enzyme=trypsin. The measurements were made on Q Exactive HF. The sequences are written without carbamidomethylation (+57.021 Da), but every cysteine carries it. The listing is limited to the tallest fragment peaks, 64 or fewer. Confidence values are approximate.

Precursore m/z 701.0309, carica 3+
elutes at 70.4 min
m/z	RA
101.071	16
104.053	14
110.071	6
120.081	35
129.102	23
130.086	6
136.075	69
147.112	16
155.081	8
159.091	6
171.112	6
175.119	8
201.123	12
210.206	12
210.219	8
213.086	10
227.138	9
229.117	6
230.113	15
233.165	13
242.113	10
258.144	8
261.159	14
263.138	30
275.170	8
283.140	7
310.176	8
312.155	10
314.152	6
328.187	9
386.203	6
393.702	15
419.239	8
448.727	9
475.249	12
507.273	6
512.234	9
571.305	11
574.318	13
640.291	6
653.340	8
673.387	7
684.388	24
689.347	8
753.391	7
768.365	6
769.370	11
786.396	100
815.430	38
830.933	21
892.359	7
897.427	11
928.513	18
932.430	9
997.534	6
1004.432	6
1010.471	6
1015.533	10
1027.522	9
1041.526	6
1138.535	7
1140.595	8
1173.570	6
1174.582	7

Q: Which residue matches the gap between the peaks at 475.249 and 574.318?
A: Here the gap is 99.069, a match for valine (V) with its residue mass of 99.068.

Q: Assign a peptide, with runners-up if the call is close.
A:
1. KDVLDLMLSATQPDVAEQK: very high

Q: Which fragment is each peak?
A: 101.071: imm(Q) | 104.053: imm(M) | 129.102: y1-H2O | 130.086: y1-NH3 | 147.112: y1 | 171.112: internal VA | 201.123: internal LS | 213.086: internal PD | 229.117: internal LD | 230.113: internal TQ | 258.144: y2-NH3 | 275.170: y2 | 312.155: internal PDV | 328.187: internal DVL | 386.203: y3-H2O | 393.702: y7^2+ | 448.727: y8-H2O^2+ | 475.249: y4 | 512.234: internal PDVAE | 571.305: b5 | 574.318: y5 | 640.291: internal PDVAEQ | 684.388: b6 | 689.347: y6 | 769.370: y7-NH3 | 786.396: y7 | 815.430: b7 | 897.427: y8-NH3 | 928.513: b8 | 997.534: b9-H2O | 1173.570: y11 | 1174.582: y11 13C

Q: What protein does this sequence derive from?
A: Cytochrome P450 3A2-like (LOC116289344, A0A6P8H991, Actinia tenebrosa), residues 282 to 300.

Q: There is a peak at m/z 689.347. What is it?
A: That peak, m/z 689.347, is y6: the last 6 residues (DVAEQK), charge 1+.

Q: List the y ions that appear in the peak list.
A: y1, y2, y4, y5, y6, y7 and y11.